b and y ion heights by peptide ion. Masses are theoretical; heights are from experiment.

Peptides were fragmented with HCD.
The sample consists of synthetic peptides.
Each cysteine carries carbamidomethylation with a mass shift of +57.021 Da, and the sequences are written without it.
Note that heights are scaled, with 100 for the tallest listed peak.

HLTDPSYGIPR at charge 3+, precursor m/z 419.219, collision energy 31
136.59 2 y(2)++
175.12 59 y(1)
251.15 35 b(2)
272.17 39 y(2)
282.64 1 b(5)++
352.20 10 b(3)
385.26 3 y(3)
442.28 100 y(4)
467.22 47 b(4)
541.27 3 b(10)++
564.28 3 b(5)
605.34 41 y(5)
651.31 29 b(6)
692.37 5 y(6)
871.39 4 b(8)
984.48 1 b(9)

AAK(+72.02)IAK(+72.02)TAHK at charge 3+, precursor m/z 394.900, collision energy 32
143.08 54 b(2)
147.11 30 y(1)
178.11 1 y(3)++
228.63 4 y(4)++
284.17 29 y(2)
328.69 14 y(5)++
343.20 62 b(3)
355.21 23 y(3)
364.21 31 y(6)++
414.74 1 b(7)++
420.75 36 y(7)++
456.26 71 y(4)
520.81 58 y(8)++
527.32 14 b(5)
556.33 28 y(9)++
656.37 36 y(5)
727.41 100 y(6)
840.49 38 y(7)
1040.61 1 y(8)

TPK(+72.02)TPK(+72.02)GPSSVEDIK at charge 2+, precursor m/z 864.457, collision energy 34
147.11 11 y(1)
199.11 6 b(2)
260.20 18 y(2)
375.22 6 y(3)
399.22 44 b(3)
427.73 1 b(7)++
476.26 2 b(8)++
500.27 35 b(4)
504.27 6 y(4)
566.30 1 y(10)++
603.33 3 y(5)
614.82 16 y(11)++
665.35 3 y(12)++
690.37 4 y(6)
777.40 1 y(7)
797.44 5 b(6)
813.93 7 y(14)++
874.45 15 y(8)
931.47 37 y(9)
1038.55 1 b(9)
1125.58 1 b(10)
1131.59 10 y(10)
1228.64 100 y(11)
1329.69 27 y(12)
1353.69 1 b(12)
1468.72 4 b(13)
1529.81 7 y(13)

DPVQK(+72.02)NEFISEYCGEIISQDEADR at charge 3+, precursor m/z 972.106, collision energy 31
175.12 98 y(1)
181.10 14 y(3)++
213.09 11 b(2)
312.16 28 b(3)
361.18 36 y(3)
440.21 7 b(4)
515.75 4 b(8)++
588.28 5 y(10)++
605.25 13 y(5)
640.33 19 b(5)
680.32 13 b(11)++
696.81 2 y(12)++
733.31 3 y(6)
754.37 11 b(6)
820.34 100 y(7)
842.86 7 y(14)++
883.42 7 b(7)
933.43 59 y(8)
1016.45 4 y(17)++
1030.48 28 b(8)
1046.51 19 y(9)
1143.57 29 b(9)
1213.05 10 b(20)++
1230.60 3 b(10)
1232.58 19 y(11)
1302.08 2 y(21)++
1313.09 3 b(22)++
1359.64 6 b(11)
1884.83 4 y(16)

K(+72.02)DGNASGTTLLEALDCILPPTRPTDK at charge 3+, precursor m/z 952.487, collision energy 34
147.11 17 y(1)
262.14 5 y(2)
316.15 13 b(2)
456.25 17 y(8)++
460.24 3 y(4)
487.21 6 b(4)
558.25 8 b(5)
616.34 4 y(5)
722.37 9 b(14)++
814.44 14 y(7)
911.49 100 y(8)
1024.58 20 y(9)
1137.66 8 y(10)
1259.61 5 b(12)
1443.73 6 b(14)

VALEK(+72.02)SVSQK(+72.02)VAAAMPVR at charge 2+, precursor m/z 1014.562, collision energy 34
171.11 13 b(2)
175.12 19 y(1)
284.20 13 b(3)
371.24 40 y(3)
413.24 13 b(4)
502.28 25 y(4)
573.32 22 y(5)
613.36 6 b(5)
644.35 23 y(6)
715.39 47 y(7)
728.41 4 b(13)++
814.46 34 y(8)
1014.58 38 y(9)
1142.64 22 y(10)
1214.66 5 b(10)
1229.67 100 y(11)
1328.74 34 y(12)
1415.77 86 y(13)
1615.88 25 y(14)
1744.93 8 y(15)

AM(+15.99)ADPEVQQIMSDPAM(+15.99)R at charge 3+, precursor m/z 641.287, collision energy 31
175.12 48 y(1)
219.08 39 b(2)
245.63 6 y(4)++
290.12 25 b(3)
322.15 9 y(2)
393.19 2 y(3)
405.14 32 b(4)
490.24 100 y(4)
502.20 2 b(5)
605.27 13 y(5)
631.24 81 b(6)
646.31 1 y(11)++
692.30 50 y(6)
730.31 40 b(7)
759.36 46 y(13)++
816.87 5 y(14)++
823.34 73 y(7)
858.37 17 b(8)
936.43 31 y(8)
986.42 20 b(9)
1064.49 3 y(9)
1099.51 1 b(10)

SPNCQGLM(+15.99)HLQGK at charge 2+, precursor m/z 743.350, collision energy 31
147.11 100 y(1)
185.09 12 b(2)
204.13 22 y(2)
299.14 3 b(3)
332.19 30 y(3)
445.28 12 y(4)
514.27 7 y(9)++
577.76 13 b(10)++
582.34 19 y(5)
587.22 1 b(5)
641.79 21 b(11)++
644.25 4 b(6)
670.30 3 b(12)++
729.37 36 y(6)
842.46 4 y(7)
899.48 11 y(8)
904.37 2 b(8)
1027.54 1 y(9)
1187.57 2 y(10)
1339.59 1 b(12)

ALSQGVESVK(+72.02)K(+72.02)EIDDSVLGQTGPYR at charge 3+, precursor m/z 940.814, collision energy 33
175.12 17 y(1)
185.13 10 b(2)
272.16 7 b(3)
338.18 3 y(2)
400.22 3 b(4)
435.24 15 y(3)
492.26 27 y(4)
539.29 3 y(10)++
556.31 8 b(6)
593.30 24 y(5)
636.35 3 b(11)++
685.35 5 b(7)
721.36 14 y(6)
757.41 2 b(13)++
778.38 100 y(7)
871.45 6 b(9)
872.44 3 b(15)++
891.47 81 y(8)
990.54 10 y(9)
1071.57 14 b(10)
1077.57 14 y(10)
1192.60 20 y(11)
1193.60 9 b(22)++
1271.68 5 b(11)
1307.62 33 y(12)
1400.73 8 b(12)
1420.71 12 y(13)
1549.75 9 y(14)
1749.87 3 y(15)

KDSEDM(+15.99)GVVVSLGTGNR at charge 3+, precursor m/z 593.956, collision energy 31
175.12 30 y(1)
244.13 9 b(2)
289.16 2 y(2)
309.17 2 y(6)++
331.16 5 b(3)
346.18 8 y(3)
361.64 8 b(6)++
390.15 8 b(7)++
402.22 1 y(8)++
439.68 10 b(8)++
447.23 14 y(4)
489.22 9 b(9)++
504.25 100 y(5)
538.75 9 b(10)++
575.23 3 b(5)
582.27 3 b(11)++
617.34 19 y(6)
704.37 64 y(7)
722.27 5 b(6)
725.35 13 y(14)++
779.29 24 b(7)
803.44 23 y(8)
878.36 35 b(8)
902.51 20 y(9)
977.42 26 b(9)
1058.60 2 y(11)
1076.49 6 b(10)
1163.52 3 b(11)

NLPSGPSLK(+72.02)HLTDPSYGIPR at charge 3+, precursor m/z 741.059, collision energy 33
175.12 10 y(1)
228.13 12 b(2)
272.17 9 y(2)
325.19 3 b(3)
385.26 1 y(3)
395.22 6 y(7)++
442.28 6 y(4)
503.25 1 y(9)++
605.34 5 y(5)
628.33 5 y(11)++
692.37 7 y(6)
728.38 4 y(12)++
784.93 1 y(13)++
789.43 100 y(7)
828.44 3 y(14)++
876.97 10 y(15)++
904.45 12 y(8)
905.48 23 y(16)++
948.99 22 y(17)++
997.52 63 y(18)++
1005.50 24 y(9)
1118.58 20 y(10)
1255.64 26 y(11)
1455.76 9 y(12)
1529.80 1 b(14)
1568.84 2 y(13)
1655.88 1 y(14)

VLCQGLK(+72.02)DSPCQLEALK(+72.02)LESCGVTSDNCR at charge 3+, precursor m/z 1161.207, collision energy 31
175.12 100 y(1)
213.16 18 b(2)
373.19 7 b(3)
493.75 6 b(8)++
501.25 12 b(4)
558.27 56 b(5)
564.22 25 y(4)
986.50 19 b(8)
1012.47 4 y(17)++
1068.42 3 y(9)
1073.53 3 b(9)
1170.58 35 b(10)
1306.08 4 y(22)++
1316.13 5 b(22)++
1330.61 2 b(11)
1397.58 3 y(12)
1555.22 12 y(26)++
1574.24 4 b(27)++
1597.69 4 y(13)
1691.77 3 y(28)++
1771.84 15 b(15)

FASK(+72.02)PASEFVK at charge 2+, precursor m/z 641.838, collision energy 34
147.11 6 y(1)
219.11 18 b(2)
246.18 3 y(2)
305.17 5 y(5)++
306.14 2 b(3)
389.21 6 y(7)++
393.25 7 y(3)
489.27 5 y(8)++
522.29 3 y(4)
603.31 3 b(5)
609.32 6 y(5)
680.36 6 y(6)
777.41 100 y(7)
977.53 5 y(8)
1064.56 18 y(9)
1135.60 3 y(10)

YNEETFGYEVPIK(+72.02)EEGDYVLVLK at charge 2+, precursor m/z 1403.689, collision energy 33
260.20 23 y(2)
278.11 41 b(2)
734.48 36 y(6)
1035.57 32 y(9)
1164.61 24 y(10)
1574.87 100 y(13)